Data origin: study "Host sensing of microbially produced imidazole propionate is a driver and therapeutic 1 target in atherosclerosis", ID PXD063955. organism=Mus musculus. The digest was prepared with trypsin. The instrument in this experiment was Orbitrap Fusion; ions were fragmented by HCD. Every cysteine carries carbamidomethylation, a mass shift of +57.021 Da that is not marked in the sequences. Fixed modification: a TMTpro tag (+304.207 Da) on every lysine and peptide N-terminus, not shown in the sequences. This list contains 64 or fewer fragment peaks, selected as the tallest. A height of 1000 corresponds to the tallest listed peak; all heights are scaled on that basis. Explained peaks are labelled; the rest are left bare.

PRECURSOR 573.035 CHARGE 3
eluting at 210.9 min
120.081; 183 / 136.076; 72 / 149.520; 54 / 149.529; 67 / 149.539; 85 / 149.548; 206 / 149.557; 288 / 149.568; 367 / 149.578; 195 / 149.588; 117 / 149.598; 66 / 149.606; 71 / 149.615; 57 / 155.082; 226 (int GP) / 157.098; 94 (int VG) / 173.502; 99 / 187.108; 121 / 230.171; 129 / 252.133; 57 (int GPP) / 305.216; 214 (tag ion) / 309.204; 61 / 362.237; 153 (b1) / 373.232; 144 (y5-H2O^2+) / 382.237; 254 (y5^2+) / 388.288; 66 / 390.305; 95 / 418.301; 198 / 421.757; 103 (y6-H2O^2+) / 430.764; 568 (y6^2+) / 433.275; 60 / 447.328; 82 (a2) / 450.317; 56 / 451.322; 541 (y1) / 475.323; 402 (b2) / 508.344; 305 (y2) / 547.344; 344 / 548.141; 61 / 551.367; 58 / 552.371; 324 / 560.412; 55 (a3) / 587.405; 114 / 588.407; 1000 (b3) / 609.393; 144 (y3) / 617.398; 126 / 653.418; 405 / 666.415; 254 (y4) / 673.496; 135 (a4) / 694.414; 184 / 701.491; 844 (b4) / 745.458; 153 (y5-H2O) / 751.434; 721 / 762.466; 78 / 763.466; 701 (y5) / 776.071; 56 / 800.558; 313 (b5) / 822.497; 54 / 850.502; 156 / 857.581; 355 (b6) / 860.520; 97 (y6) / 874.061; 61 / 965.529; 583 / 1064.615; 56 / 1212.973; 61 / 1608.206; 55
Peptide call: GILLVGPPGTGK (99%)
Molecular formula: C67[13C]14H139N15[15N]4O20 | Matched intensity: 54% | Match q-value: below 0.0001 | Neutral mass: 1716.083 Da
Another precursor seems to contribute: IEFGVDVTTK, charge 3, m/z 573.01; its peaks: 547.344 is b2, 552.371 is y2, 653.418 is y3, 694.414 is b3, 751.434 is b4, 850.502 is b5, 965.529 is b6